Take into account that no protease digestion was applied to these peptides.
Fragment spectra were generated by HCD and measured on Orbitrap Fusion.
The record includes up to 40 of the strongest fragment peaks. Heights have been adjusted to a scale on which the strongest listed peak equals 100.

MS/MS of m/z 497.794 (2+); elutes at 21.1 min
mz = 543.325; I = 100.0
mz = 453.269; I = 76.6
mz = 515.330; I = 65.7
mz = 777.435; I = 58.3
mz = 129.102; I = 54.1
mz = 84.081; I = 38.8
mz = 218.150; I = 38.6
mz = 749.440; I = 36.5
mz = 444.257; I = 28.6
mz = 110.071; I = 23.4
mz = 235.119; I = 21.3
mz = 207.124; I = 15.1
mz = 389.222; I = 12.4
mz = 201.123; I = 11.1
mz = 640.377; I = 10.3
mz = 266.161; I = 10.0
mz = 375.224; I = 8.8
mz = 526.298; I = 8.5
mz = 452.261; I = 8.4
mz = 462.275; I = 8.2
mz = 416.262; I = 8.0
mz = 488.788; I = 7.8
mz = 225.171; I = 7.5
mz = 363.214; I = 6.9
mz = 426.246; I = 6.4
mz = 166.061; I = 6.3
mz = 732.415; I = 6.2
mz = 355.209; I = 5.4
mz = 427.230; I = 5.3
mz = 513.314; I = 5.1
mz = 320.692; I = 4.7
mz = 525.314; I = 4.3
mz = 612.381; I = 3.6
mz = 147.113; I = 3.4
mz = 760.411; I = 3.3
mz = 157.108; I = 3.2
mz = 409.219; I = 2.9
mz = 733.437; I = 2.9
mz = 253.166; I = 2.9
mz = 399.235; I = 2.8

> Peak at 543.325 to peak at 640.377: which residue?
Peak-to-peak difference 97.052; matches proline (P), residue mass 97.053.

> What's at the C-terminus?
Alanine, symbol A.

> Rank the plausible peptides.
RLSSVPHKA
Confidence in the match: 99%

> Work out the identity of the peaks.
[(218.15, "y2"), (355.21, "y3"), (452.26, "y4"), (444.26, "b4"), (543.33, "b5"), (640.38, "b6"), (320.69, "b6²⁺"), (777.44, "b7"), (389.22, "b7²⁺"), (453.27, "b8²⁺"), (201.12, "y2-NH3"), (253.17, "b2-NH3"), (426.25, "b4-H2O"), (427.23, "b4-NH3"), (525.31, "b5-H2O"), (526.30, "b5-NH3"), (760.41, "b7-NH3"), (416.26, "a4"), (515.33, "a5"), (612.38, "a6"), (749.44, "a7"), (488.79, "precursor-H2O²⁺"), (207.12, "int PH-CO"), (235.12, "int PH"), (266.16, "int HK"), (363.21, "int PHK"), (84.08, "imm(K-NH3)"), (110.07, "imm(H)")]

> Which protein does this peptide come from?
Autophagy-related protein 2 homolog B (ATG2B, Q96BY7), residues 663 to 671.